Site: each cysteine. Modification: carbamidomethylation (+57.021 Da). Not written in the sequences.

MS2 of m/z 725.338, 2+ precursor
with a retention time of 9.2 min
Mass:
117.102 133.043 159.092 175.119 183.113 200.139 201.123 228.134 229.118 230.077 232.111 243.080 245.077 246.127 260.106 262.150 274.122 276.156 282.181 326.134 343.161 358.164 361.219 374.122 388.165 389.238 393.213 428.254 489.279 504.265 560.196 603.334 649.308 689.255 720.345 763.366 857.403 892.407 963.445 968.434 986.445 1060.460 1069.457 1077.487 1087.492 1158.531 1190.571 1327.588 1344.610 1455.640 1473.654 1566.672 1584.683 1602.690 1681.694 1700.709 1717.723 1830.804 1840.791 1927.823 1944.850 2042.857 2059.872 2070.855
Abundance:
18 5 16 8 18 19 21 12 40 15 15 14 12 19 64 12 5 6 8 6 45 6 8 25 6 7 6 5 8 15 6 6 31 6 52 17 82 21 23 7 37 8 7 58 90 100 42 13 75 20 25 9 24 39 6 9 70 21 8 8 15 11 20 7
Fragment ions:
276.156: y2
389.238: y3
504.265: y4
603.334: y5
763.366: y6
892.407: y7
963.445: y8
1077.487: y9
1190.571: y10
260.106: b2
1060.460: y9-NH3
232.111: a2
133.043: Imm-C(cam)
Suggested sequence: VCINAECVDIEK [0.99]
Modifications: only the fixed ones
Bonds covered: 9 of 11
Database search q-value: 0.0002
Neutral mass: 1448.661 Da
Residues whose order the peaks leave open: V1-C2, E11-K12

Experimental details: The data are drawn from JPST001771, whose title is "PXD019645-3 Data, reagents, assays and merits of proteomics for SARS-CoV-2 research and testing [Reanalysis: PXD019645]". Conditions of this sample: material: cells. Digest: trypsin. MS used: Orbitrap Fusion Lumos.